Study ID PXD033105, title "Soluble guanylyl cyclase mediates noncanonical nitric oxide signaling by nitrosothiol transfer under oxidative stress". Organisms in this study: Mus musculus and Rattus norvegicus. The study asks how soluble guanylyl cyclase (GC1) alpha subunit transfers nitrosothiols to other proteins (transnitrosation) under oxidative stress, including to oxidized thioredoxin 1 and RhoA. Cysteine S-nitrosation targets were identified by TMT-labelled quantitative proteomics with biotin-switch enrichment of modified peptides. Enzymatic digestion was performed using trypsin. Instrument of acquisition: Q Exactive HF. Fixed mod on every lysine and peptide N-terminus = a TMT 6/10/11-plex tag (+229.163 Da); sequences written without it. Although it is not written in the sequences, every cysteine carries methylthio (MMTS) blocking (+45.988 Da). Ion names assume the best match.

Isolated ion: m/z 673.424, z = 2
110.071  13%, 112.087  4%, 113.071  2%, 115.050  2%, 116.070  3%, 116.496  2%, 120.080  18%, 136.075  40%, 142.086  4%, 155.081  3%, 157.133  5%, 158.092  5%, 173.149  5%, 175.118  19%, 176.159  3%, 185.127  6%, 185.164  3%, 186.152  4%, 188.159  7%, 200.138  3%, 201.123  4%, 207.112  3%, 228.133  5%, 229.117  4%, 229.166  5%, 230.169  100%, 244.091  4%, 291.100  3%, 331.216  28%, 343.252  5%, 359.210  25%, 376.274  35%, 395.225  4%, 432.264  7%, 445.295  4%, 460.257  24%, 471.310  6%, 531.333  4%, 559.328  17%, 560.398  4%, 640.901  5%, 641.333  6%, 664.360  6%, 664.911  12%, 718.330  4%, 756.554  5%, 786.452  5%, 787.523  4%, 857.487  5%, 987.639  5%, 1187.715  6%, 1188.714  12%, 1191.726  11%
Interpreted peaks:
mz,ion
230.169,intact tag
331.216,a1
359.210,b1
376.274,y1
432.264,a2
460.257,b2
531.333,a3
559.328,b3
560.398,y3
664.911,prec-NH3 2+
786.452,b5
787.523,y5
857.487,b6
987.639,y7
Assignment: ETVINALK (65%); or ETVLNALK (30%)
I/L variants: identical fragment masses.
Precursor neutral mass: 1344.833 Da